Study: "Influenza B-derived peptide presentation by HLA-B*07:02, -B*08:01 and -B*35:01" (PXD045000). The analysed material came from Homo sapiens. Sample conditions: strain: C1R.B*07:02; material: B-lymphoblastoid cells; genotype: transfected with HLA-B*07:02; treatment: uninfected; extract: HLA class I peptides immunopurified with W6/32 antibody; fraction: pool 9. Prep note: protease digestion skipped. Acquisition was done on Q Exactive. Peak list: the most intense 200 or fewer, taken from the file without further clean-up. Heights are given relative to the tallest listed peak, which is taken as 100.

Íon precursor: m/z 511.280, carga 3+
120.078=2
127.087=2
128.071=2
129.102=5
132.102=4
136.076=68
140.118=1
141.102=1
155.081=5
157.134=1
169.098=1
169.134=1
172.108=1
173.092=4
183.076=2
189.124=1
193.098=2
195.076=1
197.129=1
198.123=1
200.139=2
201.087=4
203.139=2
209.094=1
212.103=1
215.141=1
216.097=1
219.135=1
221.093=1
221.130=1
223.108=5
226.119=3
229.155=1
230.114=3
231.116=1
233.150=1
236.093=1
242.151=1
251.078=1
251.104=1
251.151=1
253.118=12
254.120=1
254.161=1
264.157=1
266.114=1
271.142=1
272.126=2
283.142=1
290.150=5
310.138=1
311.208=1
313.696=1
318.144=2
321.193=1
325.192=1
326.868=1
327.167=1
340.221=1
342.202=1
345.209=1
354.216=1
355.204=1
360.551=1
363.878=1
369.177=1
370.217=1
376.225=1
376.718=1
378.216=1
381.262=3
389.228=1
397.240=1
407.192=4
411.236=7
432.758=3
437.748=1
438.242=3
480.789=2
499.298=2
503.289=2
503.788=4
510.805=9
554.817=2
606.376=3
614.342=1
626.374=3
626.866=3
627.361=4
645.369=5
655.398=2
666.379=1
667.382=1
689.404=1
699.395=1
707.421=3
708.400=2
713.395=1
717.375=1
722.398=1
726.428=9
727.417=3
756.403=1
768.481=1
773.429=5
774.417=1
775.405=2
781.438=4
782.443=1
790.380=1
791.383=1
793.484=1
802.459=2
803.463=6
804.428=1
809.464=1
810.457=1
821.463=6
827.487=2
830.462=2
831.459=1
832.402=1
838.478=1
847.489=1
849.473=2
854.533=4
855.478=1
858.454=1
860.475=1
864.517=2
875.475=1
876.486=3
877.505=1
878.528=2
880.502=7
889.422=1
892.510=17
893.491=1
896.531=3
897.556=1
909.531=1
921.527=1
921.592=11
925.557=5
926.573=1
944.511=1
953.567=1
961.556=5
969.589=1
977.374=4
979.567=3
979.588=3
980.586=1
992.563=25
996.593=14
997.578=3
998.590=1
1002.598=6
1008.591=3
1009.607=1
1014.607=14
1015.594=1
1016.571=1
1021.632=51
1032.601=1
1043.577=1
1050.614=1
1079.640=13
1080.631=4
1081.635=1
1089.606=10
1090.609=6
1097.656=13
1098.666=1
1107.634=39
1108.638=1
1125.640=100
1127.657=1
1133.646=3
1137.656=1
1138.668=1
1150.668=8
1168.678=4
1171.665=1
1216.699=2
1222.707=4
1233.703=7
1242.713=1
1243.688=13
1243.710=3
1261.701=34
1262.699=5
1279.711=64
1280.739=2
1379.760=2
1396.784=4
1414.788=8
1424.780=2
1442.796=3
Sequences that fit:
#1 EAAKVRIQTQPGYA (99%)
Modifications: none; Elemental formula: C67H110N20O21; Monoisotopic mass: 1530.8154 Da; Intensity explained: 48%; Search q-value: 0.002; Source protein: Solute carrier family 25 member 3 (SLC25A3, Q00325); Taxon: Homo sapiens; Observed mass: 1530.818 Da; Residues the ladder does not order: E1-A2, K4-R6
Peak annotations: 253.118 (y2); 310.138 (y3); 407.192 (y4); 666.379 (y12^2); 201.087 (b2); 272.126 (b3); 655.398 (b6); 768.481 (b7); 896.531 (b8); 997.578 (b9); 499.298 (b9^2); 1125.640 (b10); 1222.707 (b11); 1279.711 (b12); 1442.796 (b13); 1242.713 (y11-18); 1243.688 (y11-17); 183.076 (b2-18); 376.225 (b7-17^2); 878.528 (b8-18); 979.567 (b9-18); 1107.634 (b10-18); 554.817 (b10-17^2); 1261.701 (b12-18); 1424.780 (b13-18); 173.092 (a2); 969.589 (a9); 1414.788 (a13); 127.087 (internal PG-28); 155.081 (internal PG); 193.098 (internal GY-28); 198.123 (internal QP-28); 200.139 (internal AK); 212.103 (internal QT-18); 221.093 (internal GY); 226.119 (internal QP); 230.114 (internal QT); 242.151 (internal IQ); 283.142 (internal QPG); 318.144 (internal PGY); 327.167 (internal TQP); 136.076 (Y immonium); 231.116 (internal QT M+1); 254.120 (y2 M+1); 1108.638 (b10-18 M+1); 1262.699 (b12-18 M+1)